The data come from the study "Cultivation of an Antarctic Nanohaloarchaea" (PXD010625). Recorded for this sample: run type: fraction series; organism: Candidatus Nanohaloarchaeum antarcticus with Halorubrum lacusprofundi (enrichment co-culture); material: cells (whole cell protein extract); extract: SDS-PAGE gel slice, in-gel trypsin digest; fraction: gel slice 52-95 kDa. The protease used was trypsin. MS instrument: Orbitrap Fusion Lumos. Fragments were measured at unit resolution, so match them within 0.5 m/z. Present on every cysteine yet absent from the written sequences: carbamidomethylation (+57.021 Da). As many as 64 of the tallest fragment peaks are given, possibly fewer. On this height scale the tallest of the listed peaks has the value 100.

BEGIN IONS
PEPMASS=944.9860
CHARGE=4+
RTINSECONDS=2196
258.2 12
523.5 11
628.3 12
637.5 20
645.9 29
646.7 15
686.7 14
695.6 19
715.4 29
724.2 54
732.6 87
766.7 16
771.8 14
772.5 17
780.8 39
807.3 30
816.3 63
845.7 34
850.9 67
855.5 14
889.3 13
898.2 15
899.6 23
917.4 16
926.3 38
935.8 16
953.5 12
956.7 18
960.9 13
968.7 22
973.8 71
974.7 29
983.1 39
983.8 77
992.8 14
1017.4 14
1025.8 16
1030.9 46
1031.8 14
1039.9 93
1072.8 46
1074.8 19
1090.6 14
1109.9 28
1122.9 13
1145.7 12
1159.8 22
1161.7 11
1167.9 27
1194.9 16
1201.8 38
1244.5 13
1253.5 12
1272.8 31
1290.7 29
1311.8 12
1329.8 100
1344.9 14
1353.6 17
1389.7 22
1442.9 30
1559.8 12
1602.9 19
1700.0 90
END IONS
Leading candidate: QINYYRDHAEVGLAYGNLPCIGAEVQLPFGGVKK
Estimated confidence: confident, 99%
PTMs: only the fixed ones; Theoretical neutral mass: 3775.9145 Da; Precursor mass error: +0.1 ppm; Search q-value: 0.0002
Fragment ions:
258.2 y2-NH3
645.9 b10++
695.6 b11++
724.2 b12++
732.6 y7
780.8 b13++
816.3 b14++
845.7 y8
850.9 y16++
926.3 b16++
935.8 b25+++
953.5 b7
956.7 y9-NH3
973.8 y9
974.7 y9 isotope
983.1 b17++
992.8 y19++
1039.9 b18++
1072.8 y10
1090.6 b8
1109.9 y21++
1161.7 b9
1194.9 y23++
1201.8 y11
1253.5 b22++
1272.8 y12
1290.7 b10
1311.8 y13-H2O
1329.8 y13
1353.6 b24++
1389.7 b11
1442.9 y14
1559.8 b13
1602.9 y15
1700.0 y16